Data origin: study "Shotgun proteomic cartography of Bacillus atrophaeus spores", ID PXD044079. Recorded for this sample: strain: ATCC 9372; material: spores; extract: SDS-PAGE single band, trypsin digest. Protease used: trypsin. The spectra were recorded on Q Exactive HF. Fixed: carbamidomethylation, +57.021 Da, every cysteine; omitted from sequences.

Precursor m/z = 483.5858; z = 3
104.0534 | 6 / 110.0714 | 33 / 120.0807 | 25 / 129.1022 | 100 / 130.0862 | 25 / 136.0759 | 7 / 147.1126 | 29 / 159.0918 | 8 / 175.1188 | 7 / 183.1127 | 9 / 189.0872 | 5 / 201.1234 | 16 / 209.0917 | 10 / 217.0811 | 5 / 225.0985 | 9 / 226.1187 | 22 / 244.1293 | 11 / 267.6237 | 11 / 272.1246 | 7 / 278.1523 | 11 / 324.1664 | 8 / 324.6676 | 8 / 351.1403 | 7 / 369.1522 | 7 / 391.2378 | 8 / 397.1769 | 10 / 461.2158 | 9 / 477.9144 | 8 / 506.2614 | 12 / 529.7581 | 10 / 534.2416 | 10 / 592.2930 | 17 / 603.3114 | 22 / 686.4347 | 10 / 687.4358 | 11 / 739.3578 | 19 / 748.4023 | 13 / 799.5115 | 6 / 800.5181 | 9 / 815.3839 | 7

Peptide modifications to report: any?
Nope.

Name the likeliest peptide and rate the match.
#1 DKSEQLNKDIMK | 99%

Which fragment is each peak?
147.1126 y1 +K, 278.1523 y2 +M, 391.2378 y3 +I, 506.2614 y4 +D, 748.4023 y6 +NK, 603.3114 y10^2, 244.1293 b2 +DK, 815.3839 b7, 529.7581 b9^2 +KD, 129.1022 y1-18, 130.0862 y1-17, 226.1187 b2-18, 477.9144 p-17^3, 104.0534 imm. M